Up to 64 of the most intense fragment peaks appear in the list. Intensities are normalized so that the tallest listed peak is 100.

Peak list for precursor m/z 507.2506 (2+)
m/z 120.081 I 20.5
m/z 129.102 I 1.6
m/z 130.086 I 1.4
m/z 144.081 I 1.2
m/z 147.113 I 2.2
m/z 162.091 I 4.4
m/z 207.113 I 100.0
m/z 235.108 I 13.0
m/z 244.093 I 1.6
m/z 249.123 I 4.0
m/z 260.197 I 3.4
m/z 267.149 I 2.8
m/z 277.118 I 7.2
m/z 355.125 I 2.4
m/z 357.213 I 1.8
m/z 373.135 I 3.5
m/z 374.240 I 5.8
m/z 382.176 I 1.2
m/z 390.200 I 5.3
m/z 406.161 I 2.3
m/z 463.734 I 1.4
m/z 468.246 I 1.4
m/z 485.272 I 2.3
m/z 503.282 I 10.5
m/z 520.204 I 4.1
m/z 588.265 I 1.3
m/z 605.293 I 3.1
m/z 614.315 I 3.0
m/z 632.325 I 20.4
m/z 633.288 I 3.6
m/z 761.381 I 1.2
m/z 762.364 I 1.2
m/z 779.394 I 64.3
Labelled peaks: 147.113 = y1 +K, 260.197 = y2 +L, 374.240 = y3 +N, 503.282 = y4 +E, 632.325 = y5 +E, 779.394 = y6 +F, 390.200 = y6^2, 463.734 = y7^2 +F, 235.108 = b2 +SF, 382.176 = b3 +F, 129.102 = y1-H2O, 130.086 = y1-NH3, 357.213 = y3-NH3, 485.272 = y4-H2O, 614.315 = y5-H2O, 761.381 = y6-H2O, 762.364 = y6-NH3, 207.113 = a2, 244.093 = int(EN), 249.123 = int(FE-CO), 277.118 = int(FE), 355.125 = int(EEN-H2O), 373.135 = int(EEN), 406.161 = int(FEE), 520.204 = int(FEEN), 120.081 = immonium F
Rank 1: SFFEENLK
Confidence: 0.99
Chemical formula: C47H68N10O15
Calculated monoisotopic mass: 1012.4866 Da
Precursor error: +0.1 ppm
Bond coverage: 7 of 7
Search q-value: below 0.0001
Taxon: Chlamydomonas reinhardtii
Precursor neutral mass: 1012.487 Da
Residues whose order the peaks leave open: none

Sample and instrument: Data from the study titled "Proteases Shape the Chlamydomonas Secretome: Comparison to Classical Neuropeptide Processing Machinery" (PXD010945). Source organism: Chlamydomonas reinhardtii. enzyme=trypsin. Instrument: Orbitrap Fusion.